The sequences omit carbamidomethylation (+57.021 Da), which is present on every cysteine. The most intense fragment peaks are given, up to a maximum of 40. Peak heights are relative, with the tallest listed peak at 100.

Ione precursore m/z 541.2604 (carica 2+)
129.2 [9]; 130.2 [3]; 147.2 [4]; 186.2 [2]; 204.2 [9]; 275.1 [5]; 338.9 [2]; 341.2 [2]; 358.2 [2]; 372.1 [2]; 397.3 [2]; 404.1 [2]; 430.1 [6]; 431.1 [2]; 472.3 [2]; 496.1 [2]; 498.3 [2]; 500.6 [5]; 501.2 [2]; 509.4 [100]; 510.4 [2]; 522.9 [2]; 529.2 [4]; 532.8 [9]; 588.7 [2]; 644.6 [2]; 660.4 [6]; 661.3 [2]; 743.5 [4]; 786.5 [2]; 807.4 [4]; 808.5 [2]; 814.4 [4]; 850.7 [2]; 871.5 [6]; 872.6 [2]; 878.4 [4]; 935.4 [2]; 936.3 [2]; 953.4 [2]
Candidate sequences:
  RGTDVMM[Oxidation]AGK (moderate)
  RGTDVM[Oxidation]MAGK (very low)
From protein: Adenosylhomocysteinase (ahcY, A9VYP7) | Protein's organism: Methylorubrum extorquens
Assignments for the first candidate: 147.2 is y1, 204.2 is y2, 275.1 is y3, 529.2 is b5, 660.4 is b6, 807.4 is b7, 878.4 is b8, 935.4 is b9, 129.2 is a1, 661.3 is b6 isotope, 808.5 is b7 isotope, 936.3 is b9 isotope

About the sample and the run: Species of origin: Methylorubrum extorquens PA1. Conditions of this sample: strain: PA1; material: bacterial cells. Digestion protease: trypsin. Instrument: Orbitrap Fusion; fragmentation: HCD. Low-resolution MS/MS; allow 0.5 m/z on fragment masses.